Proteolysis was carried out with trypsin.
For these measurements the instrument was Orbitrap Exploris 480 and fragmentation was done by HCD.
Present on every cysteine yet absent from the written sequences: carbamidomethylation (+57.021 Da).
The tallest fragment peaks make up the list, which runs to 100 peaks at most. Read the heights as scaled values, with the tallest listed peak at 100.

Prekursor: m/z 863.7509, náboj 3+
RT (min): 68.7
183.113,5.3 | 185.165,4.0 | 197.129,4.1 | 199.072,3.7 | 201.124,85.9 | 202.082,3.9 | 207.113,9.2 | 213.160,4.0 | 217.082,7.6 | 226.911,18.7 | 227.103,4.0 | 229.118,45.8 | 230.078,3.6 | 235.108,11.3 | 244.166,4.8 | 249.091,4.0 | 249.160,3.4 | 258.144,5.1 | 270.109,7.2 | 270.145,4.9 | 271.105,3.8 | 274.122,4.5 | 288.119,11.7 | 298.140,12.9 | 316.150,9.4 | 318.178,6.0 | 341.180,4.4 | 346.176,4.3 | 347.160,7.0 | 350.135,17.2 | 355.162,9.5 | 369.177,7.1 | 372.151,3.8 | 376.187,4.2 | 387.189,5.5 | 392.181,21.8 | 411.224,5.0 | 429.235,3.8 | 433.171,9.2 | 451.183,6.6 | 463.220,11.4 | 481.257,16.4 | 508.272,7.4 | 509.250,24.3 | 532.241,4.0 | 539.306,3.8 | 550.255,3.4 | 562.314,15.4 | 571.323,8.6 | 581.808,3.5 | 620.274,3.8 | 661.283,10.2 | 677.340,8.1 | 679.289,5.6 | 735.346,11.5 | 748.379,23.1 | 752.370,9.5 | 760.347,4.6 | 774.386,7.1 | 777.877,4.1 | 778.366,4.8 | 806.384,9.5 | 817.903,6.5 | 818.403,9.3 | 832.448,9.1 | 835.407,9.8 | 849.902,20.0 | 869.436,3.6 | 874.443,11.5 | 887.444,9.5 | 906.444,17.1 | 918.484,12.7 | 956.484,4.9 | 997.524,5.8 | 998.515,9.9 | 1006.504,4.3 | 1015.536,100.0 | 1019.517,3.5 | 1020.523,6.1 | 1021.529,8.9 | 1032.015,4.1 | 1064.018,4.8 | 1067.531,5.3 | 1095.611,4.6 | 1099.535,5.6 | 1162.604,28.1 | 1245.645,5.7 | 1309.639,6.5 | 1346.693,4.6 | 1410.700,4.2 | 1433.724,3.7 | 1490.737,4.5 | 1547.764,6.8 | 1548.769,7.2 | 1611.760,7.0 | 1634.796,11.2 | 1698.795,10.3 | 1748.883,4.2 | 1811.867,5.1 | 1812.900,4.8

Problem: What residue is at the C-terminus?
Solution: K (lysine).

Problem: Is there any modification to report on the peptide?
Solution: Yes. To report: deamidation on N5 and oxidation on M14.

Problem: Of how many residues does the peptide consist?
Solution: Peptide length = 24 residues.

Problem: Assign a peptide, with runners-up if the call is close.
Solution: DLYAN(+0.98)TVLSGGSTM(+15.99)FPGIADRMQK (high)

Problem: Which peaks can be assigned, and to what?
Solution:
y4	562.314
y5	677.340
y6	748.379
y8	918.484
y9	1015.536
y9(2+)	508.272
y10	1162.604
y10(2+)	581.808
y11	1309.639
y12	1410.700
y14(2+)	777.877
y15	1611.760
y15(2+)	806.384
y16	1698.795
y16(2+)	849.902
y17	1811.867
y17(2+)	906.444
y19(2+)	1006.504
y20(2+)	1064.018
y21(2+)	1099.535
b2	229.118
b3	392.181
b4	463.220
b6	679.289
b7	778.366
y2-NH3	258.144
y9-H2O	997.524
y9-NH3	998.515
y11-CH4SO	1245.645
y12-CH4SO	1346.693
y13-CH4SO	1433.724
y14-CH4SO	1490.737
y15-CH4SO	1547.764
y15-CH4SO(2+)	774.386
y16-CH4SO	1634.796
y16-CH4SO(2+)	817.903
y17-CH4SO(2+)	874.443
y20-CH4SO(2+)	1032.015
y21-CH4SO(2+)	1067.531
b6-H2O	661.283
b7-H2O	760.347
a2	201.124
internal-VL-CO	185.165
internal-N(+0.98)T-H2O	199.072
internal-SGG	202.082
internal-YA-CO	207.113
internal-VL	213.160
internal-N(+0.98)T	217.082
internal-YA	235.108
internal-TM(+15.99)	249.091
internal-AN(+0.98)T-H2O	270.109
internal-AN(+0.98)T	288.119
internal-N(+0.98)TV-H2O	298.140
internal-N(+0.98)TV	316.150
internal-YAN(+0.98)	350.135
internal-AN(+0.98)TV	387.189
internal-N(+0.98)TVL	429.235
internal-YAN(+0.98)T	451.183
y16-CH4SO(2+)+i	818.403
y15-CH4SO+i	1548.769